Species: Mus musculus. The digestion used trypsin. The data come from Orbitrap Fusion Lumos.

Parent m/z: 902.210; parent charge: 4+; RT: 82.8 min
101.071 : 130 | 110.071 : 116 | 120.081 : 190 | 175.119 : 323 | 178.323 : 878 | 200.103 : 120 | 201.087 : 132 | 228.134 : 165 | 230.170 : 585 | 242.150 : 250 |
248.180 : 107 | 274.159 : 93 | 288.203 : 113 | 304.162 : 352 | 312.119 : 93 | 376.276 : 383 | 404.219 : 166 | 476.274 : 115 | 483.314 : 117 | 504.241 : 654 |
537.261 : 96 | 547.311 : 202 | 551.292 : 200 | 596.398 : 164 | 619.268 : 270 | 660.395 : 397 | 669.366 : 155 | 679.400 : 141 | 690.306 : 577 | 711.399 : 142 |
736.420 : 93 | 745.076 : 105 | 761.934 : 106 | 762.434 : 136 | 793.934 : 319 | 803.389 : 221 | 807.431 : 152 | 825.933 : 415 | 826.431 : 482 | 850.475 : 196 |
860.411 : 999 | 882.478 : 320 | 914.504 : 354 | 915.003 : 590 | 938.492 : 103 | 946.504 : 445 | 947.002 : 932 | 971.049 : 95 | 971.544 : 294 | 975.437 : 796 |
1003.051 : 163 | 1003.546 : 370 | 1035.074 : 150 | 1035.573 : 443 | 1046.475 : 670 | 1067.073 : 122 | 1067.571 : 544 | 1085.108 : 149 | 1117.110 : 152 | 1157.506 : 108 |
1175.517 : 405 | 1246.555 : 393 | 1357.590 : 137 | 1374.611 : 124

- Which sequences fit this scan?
  1. (tmt)-M(ox)VALM(ox)QEK(tmt)NDLQLQVQAEADGLADAEER	0.99

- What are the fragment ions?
    101.071 Q immonium
  175.119 y(1)
  200.103 int QA
  201.087 int AE
  228.134 int QV
  230.170 tag ion
  242.150 int LQ
  304.162 y(2)
  476.274 b(2)
  483.314 b(3)-CH4SO
  504.241 y(4)
  547.311 b(3)
  596.398 b(4)-CH4SO
  619.268 y(5)
  660.395 b(4)
  690.306 y(6)
  711.399 b(8) 2+
  803.389 y(7)
  807.431 b(5)
  825.933 b(10) 2+
  826.431 b(10) 2+ 13C
  860.411 y(8)
  882.478 b(11) 2+
  946.504 b(12) 2+
  947.002 b(12) 2+ 13C
  975.437 y(9)
  1003.051 b(13) 2+
  1003.546 b(13) 2+ 13C
  1046.475 y(10)
  1067.073 b(14) 2+
  1157.506 y(11)-H2O
  1175.517 y(11)
  1246.555 y(12)
  1357.590 y(13)-NH3
  1374.611 y(13)